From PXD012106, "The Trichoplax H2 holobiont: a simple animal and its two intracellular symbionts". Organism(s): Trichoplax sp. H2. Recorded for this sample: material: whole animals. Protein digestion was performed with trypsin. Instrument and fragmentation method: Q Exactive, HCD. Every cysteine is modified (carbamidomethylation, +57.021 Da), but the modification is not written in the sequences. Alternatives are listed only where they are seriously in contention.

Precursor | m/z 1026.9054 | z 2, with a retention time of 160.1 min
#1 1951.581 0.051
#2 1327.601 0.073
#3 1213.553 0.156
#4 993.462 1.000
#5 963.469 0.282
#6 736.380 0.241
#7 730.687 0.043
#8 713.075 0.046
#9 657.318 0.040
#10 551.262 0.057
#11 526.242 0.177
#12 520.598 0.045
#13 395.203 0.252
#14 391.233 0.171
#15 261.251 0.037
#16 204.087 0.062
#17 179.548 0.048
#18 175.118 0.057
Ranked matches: {"SGSCSSCNGYPCPIMGYR": "90%"}
Monoisotopic mass: 2051.7958 Da
Fragment annotation:
y(1)	175.118
y(3)	395.203
y(4)	526.242
y(6)	736.380
y(8)	993.462
y(10)	1213.553
y(11)	1327.601